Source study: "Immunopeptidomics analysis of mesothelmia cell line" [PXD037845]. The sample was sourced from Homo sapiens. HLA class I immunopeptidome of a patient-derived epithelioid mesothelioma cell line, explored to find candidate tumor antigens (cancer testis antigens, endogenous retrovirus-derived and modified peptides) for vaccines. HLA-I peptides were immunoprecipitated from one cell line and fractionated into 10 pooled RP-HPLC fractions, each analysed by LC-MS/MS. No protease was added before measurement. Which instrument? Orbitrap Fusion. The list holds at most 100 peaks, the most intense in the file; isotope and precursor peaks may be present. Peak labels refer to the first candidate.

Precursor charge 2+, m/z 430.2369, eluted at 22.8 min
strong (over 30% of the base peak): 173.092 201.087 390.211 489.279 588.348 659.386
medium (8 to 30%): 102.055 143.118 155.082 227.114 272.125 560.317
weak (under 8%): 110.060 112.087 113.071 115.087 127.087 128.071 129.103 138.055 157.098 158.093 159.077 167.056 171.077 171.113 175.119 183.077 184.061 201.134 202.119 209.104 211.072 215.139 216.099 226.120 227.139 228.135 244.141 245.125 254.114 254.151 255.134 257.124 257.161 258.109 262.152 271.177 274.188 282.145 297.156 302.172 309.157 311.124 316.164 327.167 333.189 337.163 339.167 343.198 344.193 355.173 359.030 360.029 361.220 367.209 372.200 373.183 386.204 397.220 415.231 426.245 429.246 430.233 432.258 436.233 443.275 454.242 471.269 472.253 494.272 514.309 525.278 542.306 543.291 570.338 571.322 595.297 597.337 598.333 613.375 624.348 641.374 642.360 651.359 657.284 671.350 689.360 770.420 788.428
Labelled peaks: 274.188 (y2 +RV), 361.220 (y3 +S), 432.258 (y4 +A), 489.279 (y5 +G), 588.348 (y6 +V), 659.386 (y7 +A), 788.428 (y8 +E), 201.087 (b2 +AE), 272.125 (b3 +A), 257.161 (y2-NH3), 344.193 (y3-NH3), 415.231 (y4-NH3), 471.269 (y5-H2O), 472.253 (y5-NH3), 570.338 (y6-H2O), 571.322 (y6-NH3), 641.374 (y7-H2O), 642.360 (y7-NH3), 770.420 (y8-H2O), 386.204 (y8-NH3 2+), 183.077 (b2-H2O), 254.114 (b3-H2O), 173.092 (a2), 430.233 (precursor 2+), 129.103 (int VG-CO), 143.118 (int AV-CO), 157.098 (int VG), 159.077 (int AS), 171.113 (int AV), 216.099 (int GAS), 228.135 (int AVG), 244.141 (int SR), 372.200 (int GASR), 102.055 (Imm-E), 112.087 (Imm-R-NH3)
Sequences that fit:
  AEAVGASRV (prob. 99%)
PTMs: none
Molecular formula: C35H62N12O13
Monoisotopic mass: 858.4559 Da
Precursor error: +3.9 ppm
Intensity explained: 73%
Bond coverage: 7 of 8
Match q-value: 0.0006
Source protein: Protein PRRC2B (PRRC2B, Q5JSZ5)
Position in protein: 436-444
Organism: Homo sapiens
Precursor neutral mass: 858.459 Da
Order not shown by the fragments: R8-V9